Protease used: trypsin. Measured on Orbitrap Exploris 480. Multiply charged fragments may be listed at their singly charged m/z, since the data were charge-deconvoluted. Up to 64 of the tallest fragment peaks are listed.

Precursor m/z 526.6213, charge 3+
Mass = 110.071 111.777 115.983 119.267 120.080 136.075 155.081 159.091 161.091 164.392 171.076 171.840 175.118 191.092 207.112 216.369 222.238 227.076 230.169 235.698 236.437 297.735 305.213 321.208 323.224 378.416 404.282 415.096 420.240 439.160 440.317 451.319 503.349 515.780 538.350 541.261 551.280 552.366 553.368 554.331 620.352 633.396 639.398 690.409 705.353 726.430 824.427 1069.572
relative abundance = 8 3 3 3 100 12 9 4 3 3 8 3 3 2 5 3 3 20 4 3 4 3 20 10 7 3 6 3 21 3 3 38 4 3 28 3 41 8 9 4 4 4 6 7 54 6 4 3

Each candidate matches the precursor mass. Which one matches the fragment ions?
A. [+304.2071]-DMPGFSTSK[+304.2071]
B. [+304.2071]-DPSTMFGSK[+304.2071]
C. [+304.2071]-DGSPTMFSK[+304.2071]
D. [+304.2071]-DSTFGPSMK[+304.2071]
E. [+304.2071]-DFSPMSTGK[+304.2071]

Best fit: A
Compare the matched b and y ions: 7 for A, 3 for B, 3 for C, 2 for D and 2 for E.

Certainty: 0.99
Assigned peaks:
mz,ion
120.080,Imm-F
705.353,b4
551.280,b2
451.319,y1
538.350,y2
420.240,b1
305.213,tag ion
155.081,internal PG
639.398,y3
726.430,y4